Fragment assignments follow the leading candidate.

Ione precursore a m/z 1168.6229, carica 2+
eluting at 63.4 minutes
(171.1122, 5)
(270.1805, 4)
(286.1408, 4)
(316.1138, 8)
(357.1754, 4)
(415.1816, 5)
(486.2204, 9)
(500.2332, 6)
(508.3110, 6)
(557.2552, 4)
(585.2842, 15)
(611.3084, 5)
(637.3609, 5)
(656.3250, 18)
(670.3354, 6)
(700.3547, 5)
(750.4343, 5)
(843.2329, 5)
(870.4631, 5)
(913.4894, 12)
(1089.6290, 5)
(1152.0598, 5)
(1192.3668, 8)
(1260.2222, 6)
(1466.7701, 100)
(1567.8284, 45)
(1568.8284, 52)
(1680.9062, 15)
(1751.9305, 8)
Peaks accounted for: y4 at 508.3110; y5 +E at 637.3609; y6 +L at 750.4343; y7 +Y at 913.4894; y12 at 1466.7701; y13 +T at 1567.8284; y14 +L at 1680.9062; y15 +A at 1751.9305; b2 +AV at 171.1122; b3 +V at 270.1805; b6 +GEE at 585.2842; b7 +A at 656.3250; b9 +LT at 870.4631; int VGE at 286.1408; int GEE at 316.1138; int VGEE at 415.1816; y13 M+1 at 1568.8284
Putative peptide: AVVGEEALTPDDLLYLEFLTK (confidence 99%)
Formula: C108H170N22O35 | Calculated monoisotopic mass: 2335.2199 Da | Matched intensity: 82% | Backbone bonds with an ion: 10 of 20 | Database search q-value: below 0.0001 | Species: Nezara viridula

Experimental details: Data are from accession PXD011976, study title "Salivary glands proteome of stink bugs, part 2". Sampled organism(s): Nezara viridula. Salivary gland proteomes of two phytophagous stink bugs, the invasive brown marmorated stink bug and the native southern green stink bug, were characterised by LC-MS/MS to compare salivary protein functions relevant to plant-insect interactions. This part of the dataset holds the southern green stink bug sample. The proteins had been digested by trypsin. Source instrument: Q Exactive Plus.